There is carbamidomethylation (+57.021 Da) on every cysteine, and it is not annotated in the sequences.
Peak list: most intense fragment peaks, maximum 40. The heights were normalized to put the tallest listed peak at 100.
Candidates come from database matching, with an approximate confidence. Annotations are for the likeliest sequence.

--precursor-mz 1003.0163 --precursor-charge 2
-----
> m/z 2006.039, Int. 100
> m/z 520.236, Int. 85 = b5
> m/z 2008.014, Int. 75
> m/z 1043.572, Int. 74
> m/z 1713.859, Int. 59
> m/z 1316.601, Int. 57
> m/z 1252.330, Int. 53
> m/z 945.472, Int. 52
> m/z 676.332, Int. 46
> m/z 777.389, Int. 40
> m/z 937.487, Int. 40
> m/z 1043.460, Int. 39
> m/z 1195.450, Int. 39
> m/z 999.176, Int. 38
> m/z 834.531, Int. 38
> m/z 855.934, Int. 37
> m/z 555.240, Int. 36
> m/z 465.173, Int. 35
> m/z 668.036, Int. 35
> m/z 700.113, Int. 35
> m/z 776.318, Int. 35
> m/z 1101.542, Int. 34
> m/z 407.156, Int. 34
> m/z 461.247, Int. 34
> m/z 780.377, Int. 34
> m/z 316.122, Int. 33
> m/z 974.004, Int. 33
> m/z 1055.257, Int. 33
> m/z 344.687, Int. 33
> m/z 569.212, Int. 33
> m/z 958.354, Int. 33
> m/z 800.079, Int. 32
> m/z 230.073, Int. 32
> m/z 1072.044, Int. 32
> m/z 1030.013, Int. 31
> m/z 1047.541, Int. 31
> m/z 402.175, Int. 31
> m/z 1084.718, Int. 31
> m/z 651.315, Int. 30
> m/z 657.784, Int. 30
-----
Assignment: YGLADVVENPGIITDIGMK [60%]; else something unlisted [40%]
Measured neutral mass: 2004.018 Da

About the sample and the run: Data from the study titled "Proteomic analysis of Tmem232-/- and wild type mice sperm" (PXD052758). The biological material was derived from Mus musculus. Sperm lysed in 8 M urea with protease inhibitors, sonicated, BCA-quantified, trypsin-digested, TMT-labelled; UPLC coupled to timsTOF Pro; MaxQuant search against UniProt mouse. Sample conditions: material: sperm from caudal epididymis; time: 8 weeks old; multiplexed genotypes: Tmem232 knockout and wild type. The protease used was trypsin. The spectra were recorded on timsTOF Pro. These are deconvoluted peaks, so an ion of higher charge, the precursor included, can appear at its 1+ m/z.